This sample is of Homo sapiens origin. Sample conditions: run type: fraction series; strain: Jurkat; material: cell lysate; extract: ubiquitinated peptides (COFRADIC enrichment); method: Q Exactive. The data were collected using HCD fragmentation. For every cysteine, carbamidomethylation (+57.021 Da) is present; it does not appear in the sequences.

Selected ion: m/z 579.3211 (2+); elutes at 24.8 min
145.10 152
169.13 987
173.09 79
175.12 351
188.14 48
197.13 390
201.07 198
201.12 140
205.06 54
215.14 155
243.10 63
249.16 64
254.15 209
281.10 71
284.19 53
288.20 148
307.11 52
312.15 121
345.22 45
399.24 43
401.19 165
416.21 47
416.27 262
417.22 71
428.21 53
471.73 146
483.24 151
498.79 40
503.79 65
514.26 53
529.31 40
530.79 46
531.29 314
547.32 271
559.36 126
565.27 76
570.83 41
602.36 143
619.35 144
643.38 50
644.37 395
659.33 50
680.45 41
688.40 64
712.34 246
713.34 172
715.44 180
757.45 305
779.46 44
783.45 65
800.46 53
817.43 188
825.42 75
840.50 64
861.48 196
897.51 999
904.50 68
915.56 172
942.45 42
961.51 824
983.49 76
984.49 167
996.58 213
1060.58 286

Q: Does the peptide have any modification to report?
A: Yes; oxidation on M4.

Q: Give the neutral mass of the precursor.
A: 1156.628 Da, where the mass equals 2 times (m/z − 1.00728).

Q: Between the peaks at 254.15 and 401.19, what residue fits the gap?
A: Subtraction gives 147.04, which matches the residue mass of methionine (M) with oxidation (147.04).

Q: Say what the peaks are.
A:
m/z 175.12: y1+ +R
m/z 288.20: y2+ +L
m/z 531.29: y4+ +DQ
m/z 644.37: y5+ +L
m/z 757.45: y6+ +L
m/z 904.50: y7+ +M(+15.99)
m/z 961.51: y8+ +G
m/z 1060.58: y9+ +V
m/z 530.79: y9++
m/z 197.13: b2+ +PV
m/z 254.15: b3+ +G
m/z 401.19: b4+ +M(+15.99)
m/z 514.26: b5+ +L
m/z 399.24: y3-NH3+
m/z 840.50: y7-CH4SO+
m/z 897.51: y8-CH4SO+
m/z 996.58: y9-CH4SO+
m/z 498.79: y9-CH4SO++
m/z 169.13: a2+
m/z 547.32: parent-CH4SO++
m/z 205.06: int. GM(+15.99)

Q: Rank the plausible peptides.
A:
1. PVGM(+15.99)LLDQLR	99%